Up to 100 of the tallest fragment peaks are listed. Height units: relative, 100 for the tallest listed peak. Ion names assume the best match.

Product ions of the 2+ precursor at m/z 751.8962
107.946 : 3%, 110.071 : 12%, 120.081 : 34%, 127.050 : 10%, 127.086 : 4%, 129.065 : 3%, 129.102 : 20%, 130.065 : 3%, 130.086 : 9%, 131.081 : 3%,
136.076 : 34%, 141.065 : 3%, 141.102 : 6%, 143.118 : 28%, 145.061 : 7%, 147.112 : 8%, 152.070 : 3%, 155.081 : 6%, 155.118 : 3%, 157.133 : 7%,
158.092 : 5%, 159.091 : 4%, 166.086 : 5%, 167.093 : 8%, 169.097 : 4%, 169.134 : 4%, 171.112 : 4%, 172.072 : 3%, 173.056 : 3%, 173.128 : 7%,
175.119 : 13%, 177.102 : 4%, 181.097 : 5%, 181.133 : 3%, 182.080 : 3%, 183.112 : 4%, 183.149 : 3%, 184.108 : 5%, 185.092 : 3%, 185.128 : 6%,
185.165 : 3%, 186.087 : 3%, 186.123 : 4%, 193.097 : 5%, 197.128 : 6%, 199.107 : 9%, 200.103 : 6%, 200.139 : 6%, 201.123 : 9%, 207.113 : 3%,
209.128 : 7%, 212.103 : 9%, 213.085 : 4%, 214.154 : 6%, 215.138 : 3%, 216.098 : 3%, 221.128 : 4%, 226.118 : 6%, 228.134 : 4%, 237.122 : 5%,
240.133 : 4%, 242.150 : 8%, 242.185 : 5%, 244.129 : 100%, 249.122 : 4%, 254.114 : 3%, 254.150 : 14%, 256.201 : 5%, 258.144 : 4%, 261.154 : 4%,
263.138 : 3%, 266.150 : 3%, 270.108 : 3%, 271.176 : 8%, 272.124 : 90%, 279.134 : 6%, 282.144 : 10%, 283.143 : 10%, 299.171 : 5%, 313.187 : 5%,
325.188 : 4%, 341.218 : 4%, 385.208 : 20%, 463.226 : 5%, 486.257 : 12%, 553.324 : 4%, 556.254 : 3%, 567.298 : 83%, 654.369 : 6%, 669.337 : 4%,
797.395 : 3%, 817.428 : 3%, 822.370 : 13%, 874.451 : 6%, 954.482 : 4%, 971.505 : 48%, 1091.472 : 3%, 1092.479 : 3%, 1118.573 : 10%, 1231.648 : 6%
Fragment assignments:
- a2, 244.13
- b2, 272.12
- y8, 971.51
- Imm-Y, 136.08
- Imm-F, 120.08
- b3, 385.21
- y1, 175.12
- y8²⁺, 486.26
- Imm-H, 110.07
- y9, 1118.57
- internal LQ, 242.15
- a1, 145.06
- internal LQ-CO, 214.15
- internal PG, 155.08
- y10, 1231.65
- y5, 654.37
- y7, 874.45
- y1-NH3, 158.09
- y4, 553.32
- internal PG-CO, 127.09
- y8-NH3, 954.48
- internal PGYTHL, 669.34
- b1, 173.06
- y6, 817.43
- internal PGYTH, 556.25
- b2-H2O, 254.11
Proposed peptides:
1. [Carbamidomethyl]-DVLFPGYTHLQR | 60%
2. D[Carbamidomethyl]VLFPGYTHLQR | 20%
3. something unlisted | 20%
The peaks do not settle the modification site.
Measured neutral mass: 1501.778 Da

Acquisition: Digestion: trypsin. The peptide ions were fragmented by HCD.